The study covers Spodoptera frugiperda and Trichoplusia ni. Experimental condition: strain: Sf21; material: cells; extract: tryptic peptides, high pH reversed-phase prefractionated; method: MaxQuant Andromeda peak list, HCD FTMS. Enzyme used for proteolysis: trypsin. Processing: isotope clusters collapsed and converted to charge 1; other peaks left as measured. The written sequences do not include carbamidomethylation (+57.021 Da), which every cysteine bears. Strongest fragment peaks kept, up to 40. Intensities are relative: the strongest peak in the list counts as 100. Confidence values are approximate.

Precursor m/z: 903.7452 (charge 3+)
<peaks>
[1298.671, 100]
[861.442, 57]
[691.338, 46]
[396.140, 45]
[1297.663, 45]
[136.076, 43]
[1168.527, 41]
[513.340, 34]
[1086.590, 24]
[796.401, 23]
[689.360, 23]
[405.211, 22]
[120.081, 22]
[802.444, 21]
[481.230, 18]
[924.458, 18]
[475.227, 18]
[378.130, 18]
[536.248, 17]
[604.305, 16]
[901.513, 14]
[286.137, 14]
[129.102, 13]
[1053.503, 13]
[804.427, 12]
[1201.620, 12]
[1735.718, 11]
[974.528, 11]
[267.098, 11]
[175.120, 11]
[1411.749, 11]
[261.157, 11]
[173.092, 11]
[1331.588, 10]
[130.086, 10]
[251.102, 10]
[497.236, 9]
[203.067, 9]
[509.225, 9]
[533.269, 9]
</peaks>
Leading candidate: YRTDLFQEDYSDSDIGISAQGSNK
Reliability: near certain, 99%
Molecular formula: C115H173N31O45; Explained intensity: 49%; Cleavages seen: 14 of 23; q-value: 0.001; Source protein: SFRICE_001023 (SFRICE_001023, A0A2H1W975); Organism: Spodoptera frugiperda; Order not shown by the fragments: Y1-D4, L5-F6, S11-D14, G21-S22, N23-K24
Identified fragments:
  861.44 y9+
  691.34 y7+
  136.08 immonium Y
  1168.53 b9+
  796.40 b6+
  405.21 y4+
  120.08 immonium F
  924.46 b7+
  536.25 b4+
  604.31 y6+
  129.10 y1-H2O+
  1053.50 b8+
  804.43 y8+
  1735.72 b14+
  974.53 y10+
  261.16 y2+
  1331.59 b10+
  130.09 y1-NH3+
  251.10 internal-YS
  203.07 internal-SD
  533.27 y5+